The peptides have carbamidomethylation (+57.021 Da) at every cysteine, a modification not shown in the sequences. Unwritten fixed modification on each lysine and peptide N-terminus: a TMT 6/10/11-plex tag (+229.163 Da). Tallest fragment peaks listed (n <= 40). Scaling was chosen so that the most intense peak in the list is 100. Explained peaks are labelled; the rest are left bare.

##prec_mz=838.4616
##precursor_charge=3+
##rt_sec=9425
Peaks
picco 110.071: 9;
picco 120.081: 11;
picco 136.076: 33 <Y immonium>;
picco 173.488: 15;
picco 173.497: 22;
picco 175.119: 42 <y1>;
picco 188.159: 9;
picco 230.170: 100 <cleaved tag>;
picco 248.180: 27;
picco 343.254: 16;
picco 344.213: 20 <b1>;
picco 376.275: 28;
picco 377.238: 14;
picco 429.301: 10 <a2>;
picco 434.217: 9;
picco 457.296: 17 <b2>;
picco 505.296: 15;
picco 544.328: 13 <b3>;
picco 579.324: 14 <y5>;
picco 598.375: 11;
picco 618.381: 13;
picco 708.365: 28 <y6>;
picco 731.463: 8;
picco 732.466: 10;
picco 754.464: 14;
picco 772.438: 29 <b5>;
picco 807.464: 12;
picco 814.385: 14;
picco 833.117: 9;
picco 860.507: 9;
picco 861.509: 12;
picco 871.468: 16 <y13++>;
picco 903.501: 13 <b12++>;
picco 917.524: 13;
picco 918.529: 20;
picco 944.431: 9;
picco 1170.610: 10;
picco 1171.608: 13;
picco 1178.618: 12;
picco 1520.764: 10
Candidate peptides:
1. NLSLDYGVLKEDEGIAYR | fairly confident
Calculated mass: 2512.3579 Da | Precursor mass error: +2.0 ppm | Backbone bonds with an ion: 7 of 17 | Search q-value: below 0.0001 | Organism: Sus scrofa | Measured neutral mass: 2512.363 Da | Stretches of unproven order: L4-D5, Y6-D12, G14-Y17
Likely co-fragmented peptide: FQLLEGPPEAMGR (2+, m/z 837.45): y4 434.217, b2 505.296, b3 618.381, b4 731.463, y8 814.385, b5 860.507, b6 917.524

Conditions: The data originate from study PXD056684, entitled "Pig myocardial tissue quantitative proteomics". The biological material was derived from Sus scrofa domesticus. Sample details: strain: Large White; material: myocardial tissue. enzyme=trypsin. Data were collected with HCD fragmentation on Orbitrap Fusion.